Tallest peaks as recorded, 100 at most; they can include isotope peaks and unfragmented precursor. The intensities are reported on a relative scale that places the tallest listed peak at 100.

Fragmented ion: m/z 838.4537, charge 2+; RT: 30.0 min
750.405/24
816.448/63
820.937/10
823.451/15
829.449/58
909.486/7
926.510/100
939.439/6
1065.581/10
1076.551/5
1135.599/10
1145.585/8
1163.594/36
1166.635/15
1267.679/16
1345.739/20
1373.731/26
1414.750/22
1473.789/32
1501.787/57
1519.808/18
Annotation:
  829.449 y8
  926.510 y9 +P
  750.405 b6
  1076.551 b10
  1163.594 b11 +S
  1373.731 b13 +PI
  1501.787 b14 +Q
  909.486 y9-NH3
  1065.581 y10-NH3
  1166.635 y11-NH3
  1267.679 y12-NH3
  1414.750 y13-NH3
  1145.585 b11-H2O
  1135.599 a11
  1345.739 a13
  1473.789 a14
Likeliest peptide: LMFTTRPGTASPIQR (high, 90%)
Mods: none | Formula: C73H122N22O21S | Calculated mass: 1674.8876 Da | Share of listed intensity explained: 80% | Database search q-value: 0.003 | Residues the ladder does not order: L1-R6, G8-A10, P12-I13

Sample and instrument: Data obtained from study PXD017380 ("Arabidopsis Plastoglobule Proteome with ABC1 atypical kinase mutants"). The specimen is from Arabidopsis thaliana. Experimental condition: strain: Col-0; time: 2.5 weeks growth; medium: soil, 16 hour photoperiod. Peptides were produced with trypsin as the protease. Measured on Q Exactive.